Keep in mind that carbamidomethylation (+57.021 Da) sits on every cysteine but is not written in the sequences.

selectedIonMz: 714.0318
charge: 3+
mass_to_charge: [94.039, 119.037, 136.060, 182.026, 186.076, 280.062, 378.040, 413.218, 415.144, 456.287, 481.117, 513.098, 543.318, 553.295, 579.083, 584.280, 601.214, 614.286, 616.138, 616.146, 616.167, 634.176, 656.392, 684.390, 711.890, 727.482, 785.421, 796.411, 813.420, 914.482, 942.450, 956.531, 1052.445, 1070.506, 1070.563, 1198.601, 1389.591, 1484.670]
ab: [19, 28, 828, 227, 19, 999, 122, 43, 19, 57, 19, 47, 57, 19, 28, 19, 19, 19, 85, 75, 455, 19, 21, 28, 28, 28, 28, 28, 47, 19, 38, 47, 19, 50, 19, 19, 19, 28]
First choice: RQQASLEEQNNDALSPAIR
How sure: 0.90
Alternative assignments: nothing close
PTMs: none
Elemental formula: C87H146N30O33
Precursor mass error: +3.1 ppm
Intensity explained: 14%
Backbone bonds with an ion: 9 of 18
Taxon: Escherichia coli
Measured neutral mass: 2139.074 Da
Termini: one end was not made by the enzyme
Order not shown by the fragments: R1-Q3, A4-L6, N11-A13, P16-R19
Annotation: [(456.29, "y4"), (543.32, "y5"), (656.39, "y6"), (956.53, "y9"), (1070.56, "y10"), (1198.60, "y11"), (413.22, "b3"), (684.39, "b6"), (813.42, "b7"), (942.45, "b8"), (1070.51, "b9"), (1484.67, "b13"), (584.28, "b10-NH3(2+)"), (785.42, "a7")]

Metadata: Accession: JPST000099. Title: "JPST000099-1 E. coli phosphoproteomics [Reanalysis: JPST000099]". The sample derives from Escherichia coli. The sample: extract: phosphopeptide enrichment. Proteins were cut into peptides with trypsin. Run on TripleTOF 5600.